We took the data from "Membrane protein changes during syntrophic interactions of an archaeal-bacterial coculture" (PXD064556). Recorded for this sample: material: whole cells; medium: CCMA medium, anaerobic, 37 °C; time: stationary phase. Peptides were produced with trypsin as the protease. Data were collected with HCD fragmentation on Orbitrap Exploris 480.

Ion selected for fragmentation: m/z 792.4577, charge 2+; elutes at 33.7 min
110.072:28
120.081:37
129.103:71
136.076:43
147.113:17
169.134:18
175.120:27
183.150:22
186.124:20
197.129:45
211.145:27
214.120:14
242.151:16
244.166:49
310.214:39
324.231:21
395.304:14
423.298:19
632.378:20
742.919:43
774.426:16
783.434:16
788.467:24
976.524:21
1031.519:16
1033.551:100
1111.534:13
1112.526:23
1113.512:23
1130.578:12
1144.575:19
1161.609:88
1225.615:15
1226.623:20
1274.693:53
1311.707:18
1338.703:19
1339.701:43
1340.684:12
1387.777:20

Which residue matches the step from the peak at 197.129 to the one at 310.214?
The difference is 113.085, which corresponds to leucine or isoleucine (L/I), residue mass 113.084.

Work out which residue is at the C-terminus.
Arginine, R.

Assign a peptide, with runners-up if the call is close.
VPIIQGGMGVGISLSR
Certainty: 99%
Alternative assignments: none close

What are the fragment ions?
169.13  a2
175.12  y1
183.15  internal PI-CO
197.13  b2
211.15  internal PI
214.12  internal GVG
242.15  internal IQ
310.21  b3
324.23  internal PII
395.30  a4
423.30  b4
632.38  y6
742.92  y15^2
788.47  y8
976.52  y10
1033.55  y11
1144.58  y12-NH3
1161.61  y12
1274.69  y13
1387.78  y14

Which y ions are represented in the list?
y1, y6, y8, y10, y11, y12, y13, y14 and y15.

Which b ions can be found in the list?
b2, b3 and b4.

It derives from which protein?
Oxidoreductase, 2-nitropropane dioxygenase family (DVU_2064, Q72AD3, Nitratidesulfovibrio vulgaris), residues 15 to 30.